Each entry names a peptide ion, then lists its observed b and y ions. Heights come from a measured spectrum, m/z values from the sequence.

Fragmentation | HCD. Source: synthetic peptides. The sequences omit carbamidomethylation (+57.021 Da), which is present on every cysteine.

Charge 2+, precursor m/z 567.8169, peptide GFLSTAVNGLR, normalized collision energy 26
175.119, 3.0 y1
205.097, 45.0 b2
288.203, 1.0 y2
318.181, 24.0 b3
345.224, 6.0 y3
365.714, 3.0 y7^2+
405.213, 9.0 b4
409.230, 1.0 y8^2+
459.267, 18.0 y4
465.772, 8.0 y9^2+
506.261, 1.0 b5
558.336, 33.0 y5
577.298, 3.0 b6
629.373, 38.0 y6
676.366, 1.0 b7
730.421, 46.0 y7
817.453, 100.0 y8
930.537, 25.0 y9

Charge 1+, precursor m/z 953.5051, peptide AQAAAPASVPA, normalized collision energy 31
187.108, 39.2 y2
200.103, 39.2 b2
271.140, 59.8 b3
286.176, 6.2 y3
342.177, 82.5 b4
413.214, 100.0 b5
510.267, 67.0 b6
541.298, 55.7 y6
581.304, 47.4 b7
668.336, 18.6 b8
767.405, 38.1 b9

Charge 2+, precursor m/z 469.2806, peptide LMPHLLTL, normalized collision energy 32
132.102, 66.0 y1
233.150, 63.0 y2
245.132, 33.0 b2
479.243, 29.0 b4
592.328, 40.0 b5
596.377, 22.0 y5
693.429, 100.0 y6
705.412, 23.0 b6
806.459, 8.0 b7

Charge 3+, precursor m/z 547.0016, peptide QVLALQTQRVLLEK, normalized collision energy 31
147.113, 25.9 y1
228.134, 14.8 b2
276.155, 14.8 y2
341.218, 1.9 b3
389.239, 11.1 y3
493.803, 13.0 y8^2+
502.324, 3.7 y4
557.833, 44.4 y9^2+
601.392, 1.9 y5
614.375, 83.3 y10^2+
649.893, 100.0 y11^2+
706.435, 94.4 y12^2+
746.946, 1.9 b13^2+
755.969, 7.4 y13^2+
885.552, 1.9 y7
986.599, 7.4 y8
1114.658, 3.7 y9

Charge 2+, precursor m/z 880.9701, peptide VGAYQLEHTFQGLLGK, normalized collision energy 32
147.113, 25.0 y1
157.097, 21.0 b2
204.134, 100.0 y2
228.134, 42.0 b3
317.218, 65.0 y3
391.198, 13.0 b4
430.302, 10.0 y4
487.324, 30.0 y5
500.782, 3.0 y9^2+
519.256, 13.0 b5
621.846, 4.0 y11^2+
632.340, 8.0 b6
637.812, 6.0 b11^2+
666.323, 21.0 b12^2+
685.875, 5.0 y12^2+
722.865, 3.0 b13^2+
761.383, 9.0 b7
762.451, 23.0 y7
767.407, 17.0 y13^2+
802.925, 9.0 y14^2+
831.436, 12.0 y15^2+
863.499, 32.0 y8
898.442, 18.0 b8
999.489, 16.0 b9
1000.557, 43.0 y9
1129.600, 38.0 y10
1146.558, 10.0 b10
1242.684, 31.0 y11
1274.616, 13.0 b11
1331.638, 19.0 b12
1370.743, 10.0 y12
1444.722, 19.0 b13
1533.806, 2.0 y13
1557.806, 11.0 b14
1614.828, 3.0 b15

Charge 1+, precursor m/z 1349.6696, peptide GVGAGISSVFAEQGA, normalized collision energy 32
147.076, 30.7 y2
157.097, 17.3 b2
214.119, 21.3 b3
275.135, 96.0 y3
285.156, 62.6 b4
342.177, 81.3 b5
404.178, 34.7 y4
455.261, 100.0 b6
475.215, 20.0 y5
542.293, 60.0 b7
622.283, 54.7 y6
629.325, 66.7 b8
721.352, 14.7 y7
728.394, 45.3 b9
875.462, 24.0 b10
946.499, 12.0 b11
1075.542, 12.0 b12

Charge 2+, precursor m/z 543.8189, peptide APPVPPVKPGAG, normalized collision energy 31
169.097, 27.0 b2
266.150, 27.0 b3
301.151, 4.0 y4
313.187, 1.0 y7^2+
361.713, 23.0 y8^2+
365.218, 25.0 b4
429.246, 4.0 y5
459.774, 2.0 y10^2+
508.300, 38.0 y11^2+
625.367, 5.0 y7
722.420, 100.0 y8
821.488, 3.0 y9
918.541, 35.0 y10

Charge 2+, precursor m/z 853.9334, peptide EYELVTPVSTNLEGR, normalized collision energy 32
175.119, 2.0 y1
232.140, 7.0 y2
293.113, 19.0 b2
361.183, 3.0 y3
422.156, 35.0 b3
474.267, 2.0 y4
486.759, 4.0 y9^2+
535.240, 10.0 b4
537.283, 3.0 y10^2+
588.310, 3.0 y5
634.308, 3.0 b5
689.358, 4.0 y6
735.356, 2.0 b6
776.390, 10.0 y7
875.458, 4.0 y8
972.511, 100.0 y9
1073.559, 78.0 y10
1172.627, 30.0 y11
1285.711, 10.0 y12
1414.754, 3.0 y13

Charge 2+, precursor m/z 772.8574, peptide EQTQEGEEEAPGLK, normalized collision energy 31
147.113, 8.0 y1
258.108, 22.0 b2
260.197, 5.0 y2
317.218, 8.0 y3
359.156, 11.0 b3
414.271, 100.0 y4
485.308, 21.0 y5
487.215, 2.0 b4
614.351, 9.0 y6
616.257, 3.0 b5
743.393, 14.0 y7
872.436, 5.0 y8
929.457, 41.0 y9
1058.500, 30.0 y10
1186.559, 8.0 y11
1287.606, 17.0 y12

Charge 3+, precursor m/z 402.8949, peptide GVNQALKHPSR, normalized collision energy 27
157.097, 16.0 b2
175.119, 5.0 y1
180.106, 6.0 y3^2+
248.635, 5.0 y4^2+
262.151, 2.0 y2
271.140, 3.0 b3
312.682, 3.0 y5^2+
359.204, 39.0 y3
369.224, 4.0 y6^2+
404.743, 21.0 y7^2+
468.772, 12.0 y8^2+
496.263, 31.0 y4
516.783, 2.0 b10^2+
525.794, 100.0 y9^2+
624.358, 12.0 y5
737.442, 8.0 y6
808.479, 11.0 y7

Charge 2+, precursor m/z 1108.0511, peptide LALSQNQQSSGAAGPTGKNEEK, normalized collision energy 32
147.113, 5.3 y1
185.128, 28.1 b2
276.155, 10.5 y2
298.213, 12.3 b3
385.245, 8.8 b4
405.198, 5.3 y3
513.303, 7.0 b5
519.241, 28.1 y4
627.346, 5.3 b6
647.336, 10.5 y5
704.357, 31.6 y6
755.405, 14.0 b7
805.405, 5.3 y7
851.903, 10.5 y17^2+
883.463, 8.8 b8
902.458, 35.1 y8
915.932, 7.0 y18^2+
959.479, 100.0 y9
970.477, 7.0 b20^2+
1015.991, 17.5 y20^2+
1030.516, 38.6 y10
1051.509, 5.3 y21^2+
1101.553, 12.3 y11
1158.575, 28.1 y12
1185.586, 5.3 b12
1245.607, 26.3 y13
1256.623, 3.5 b13
1332.639, 43.8 y14
1460.698, 17.5 y15
1588.756, 5.3 y16
1702.799, 14.0 y17

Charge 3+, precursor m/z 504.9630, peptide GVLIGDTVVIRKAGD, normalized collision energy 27
157.097, 13.0 b2
270.181, 23.0 b3
379.730, 2.0 y7^2+
383.265, 2.0 b4
390.198, 1.0 y4
429.264, 2.0 y8^2+
479.788, 10.0 y9^2+
537.301, 6.0 y10^2+
546.299, 3.0 y5
565.812, 100.0 y11^2+
622.354, 57.0 y12^2+
659.383, 4.0 y6
678.896, 35.0 y13^2+
758.452, 6.0 y7
857.520, 2.0 y8
958.568, 1.0 y9
1130.616, 3.0 y11